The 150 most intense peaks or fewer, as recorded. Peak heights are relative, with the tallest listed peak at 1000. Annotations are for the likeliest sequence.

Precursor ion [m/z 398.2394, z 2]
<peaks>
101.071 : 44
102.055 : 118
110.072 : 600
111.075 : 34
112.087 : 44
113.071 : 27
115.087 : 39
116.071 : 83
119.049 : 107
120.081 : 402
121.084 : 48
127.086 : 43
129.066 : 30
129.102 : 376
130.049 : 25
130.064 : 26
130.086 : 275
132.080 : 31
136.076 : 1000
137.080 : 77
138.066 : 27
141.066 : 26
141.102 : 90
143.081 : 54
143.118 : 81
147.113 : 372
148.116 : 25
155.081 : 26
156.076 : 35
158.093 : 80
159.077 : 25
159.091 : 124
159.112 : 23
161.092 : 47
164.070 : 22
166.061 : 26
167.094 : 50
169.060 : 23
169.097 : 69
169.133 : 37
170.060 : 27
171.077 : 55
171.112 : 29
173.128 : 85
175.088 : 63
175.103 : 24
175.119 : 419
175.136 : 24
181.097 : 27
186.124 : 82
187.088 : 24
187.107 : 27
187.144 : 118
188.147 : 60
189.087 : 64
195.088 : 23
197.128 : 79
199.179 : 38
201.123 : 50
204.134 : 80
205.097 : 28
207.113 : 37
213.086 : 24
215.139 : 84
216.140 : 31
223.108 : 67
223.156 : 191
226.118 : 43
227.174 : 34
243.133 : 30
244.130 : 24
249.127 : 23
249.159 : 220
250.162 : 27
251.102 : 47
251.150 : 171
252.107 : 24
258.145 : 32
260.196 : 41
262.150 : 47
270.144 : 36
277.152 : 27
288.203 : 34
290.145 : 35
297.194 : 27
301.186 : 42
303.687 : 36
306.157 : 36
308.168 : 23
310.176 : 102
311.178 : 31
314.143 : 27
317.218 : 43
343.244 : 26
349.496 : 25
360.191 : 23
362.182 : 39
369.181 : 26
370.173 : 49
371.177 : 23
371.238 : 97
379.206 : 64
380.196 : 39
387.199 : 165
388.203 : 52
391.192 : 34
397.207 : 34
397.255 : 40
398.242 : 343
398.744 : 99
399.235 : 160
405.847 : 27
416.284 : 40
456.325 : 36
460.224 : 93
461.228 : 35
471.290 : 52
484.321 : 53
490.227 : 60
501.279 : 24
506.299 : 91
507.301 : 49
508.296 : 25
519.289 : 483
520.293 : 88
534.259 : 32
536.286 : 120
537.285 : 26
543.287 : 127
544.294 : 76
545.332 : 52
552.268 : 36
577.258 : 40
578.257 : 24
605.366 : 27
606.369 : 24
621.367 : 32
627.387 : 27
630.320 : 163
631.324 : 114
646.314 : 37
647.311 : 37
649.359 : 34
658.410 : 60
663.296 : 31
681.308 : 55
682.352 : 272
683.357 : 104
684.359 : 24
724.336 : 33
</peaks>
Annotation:
Imm-E	102.055
Imm-H	110.072
Imm-H 13C	111.075
y1-H2O	129.102
y1-NH3	130.086
y1	147.113
y1 13C	148.116
a2	223.156
b2	251.150
y2	260.196
y3	317.218
b3-H2O	362.182
b3	380.196
prec++	398.242
prec++ 13C	398.744
y4	416.284
b5	536.286
b5 13C	537.285
y5	545.332
a6	621.367
b6	649.359
y6	658.410
Likeliest peptide: HIEVGIK (confidence 99%)
PTMs: none
Precursor mass error: -1.0 ppm
Cleavages seen: 6 of 6
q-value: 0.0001
Observed mass: 794.464 Da
Order not shown by the fragments: none

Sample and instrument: The sample material stems from Arabidopsis thaliana. Experimental condition: material: anthers; time: flower stage 12-15; genotype: wild type; extract: anti-FLAG immunoprecipitation. Digest: trypsin. The mass spectrometer used was LTQ, with HCD as the fragmentation method.